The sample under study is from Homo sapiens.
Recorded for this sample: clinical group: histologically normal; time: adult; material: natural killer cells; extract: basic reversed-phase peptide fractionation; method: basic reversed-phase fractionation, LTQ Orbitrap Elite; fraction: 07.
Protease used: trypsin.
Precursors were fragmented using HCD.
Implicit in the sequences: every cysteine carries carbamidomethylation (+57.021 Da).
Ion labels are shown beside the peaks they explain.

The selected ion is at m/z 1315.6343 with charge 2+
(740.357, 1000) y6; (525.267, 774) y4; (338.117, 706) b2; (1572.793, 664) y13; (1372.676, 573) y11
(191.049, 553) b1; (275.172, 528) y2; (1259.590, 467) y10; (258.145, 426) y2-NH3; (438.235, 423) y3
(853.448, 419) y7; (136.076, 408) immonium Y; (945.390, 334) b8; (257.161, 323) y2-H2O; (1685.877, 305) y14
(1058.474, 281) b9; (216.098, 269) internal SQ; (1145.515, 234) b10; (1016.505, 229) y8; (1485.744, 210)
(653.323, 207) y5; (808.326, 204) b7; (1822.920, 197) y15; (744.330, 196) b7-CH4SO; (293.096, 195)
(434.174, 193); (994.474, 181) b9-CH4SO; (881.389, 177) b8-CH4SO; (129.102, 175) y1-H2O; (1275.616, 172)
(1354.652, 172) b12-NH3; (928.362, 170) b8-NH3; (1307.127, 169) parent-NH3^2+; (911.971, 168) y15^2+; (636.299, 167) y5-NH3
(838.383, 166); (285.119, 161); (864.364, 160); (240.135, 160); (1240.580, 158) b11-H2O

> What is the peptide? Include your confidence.
1) [Carbamyl]-M[Oxidation]FLGDNAHLSIINEYLSQSYQK, 0.99